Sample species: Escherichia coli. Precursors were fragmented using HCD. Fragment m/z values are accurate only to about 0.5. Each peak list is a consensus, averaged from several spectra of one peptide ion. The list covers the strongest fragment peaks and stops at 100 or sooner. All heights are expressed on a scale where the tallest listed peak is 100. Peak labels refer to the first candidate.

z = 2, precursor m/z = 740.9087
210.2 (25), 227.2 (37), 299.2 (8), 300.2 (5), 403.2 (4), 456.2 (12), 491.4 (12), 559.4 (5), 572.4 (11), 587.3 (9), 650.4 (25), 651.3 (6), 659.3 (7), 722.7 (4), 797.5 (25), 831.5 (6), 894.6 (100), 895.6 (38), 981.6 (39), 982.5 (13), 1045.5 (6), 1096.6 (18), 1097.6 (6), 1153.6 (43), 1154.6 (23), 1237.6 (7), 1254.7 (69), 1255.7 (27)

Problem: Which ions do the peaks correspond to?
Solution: y9 at 894.6 | y13 at 1254.7 | y12 at 1153.6 | y10 at 981.6 | y9 13C at 895.6 | b2 at 227.2 | y13 13C at 1255.7 | y7 at 650.4 | y8 at 797.5 | b2-NH3 at 210.2 | y12 13C at 1154.6 | y11 at 1096.6 | y10 13C at 982.5 | y5-NH3 or y10 2+ at 491.4 | b6 at 587.3 | y13-NH3 at 1237.6 | y11 13C at 1097.6 | y7 13C at 651.3 | b8 at 831.5 | a6 at 559.4

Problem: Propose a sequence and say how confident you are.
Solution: LLTGDSPFAANAL[Label:13C(6)]GK [near certain]

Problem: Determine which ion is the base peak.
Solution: Identity of m/z 894.6: y9 - the last 9 residues (PFAANALGK), charge 1+.

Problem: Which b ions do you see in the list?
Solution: b2, b6 and b8.

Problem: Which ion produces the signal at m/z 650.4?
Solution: It is y7 at m/z 650.4: the last 7 residues (AANALGK), charge 1+.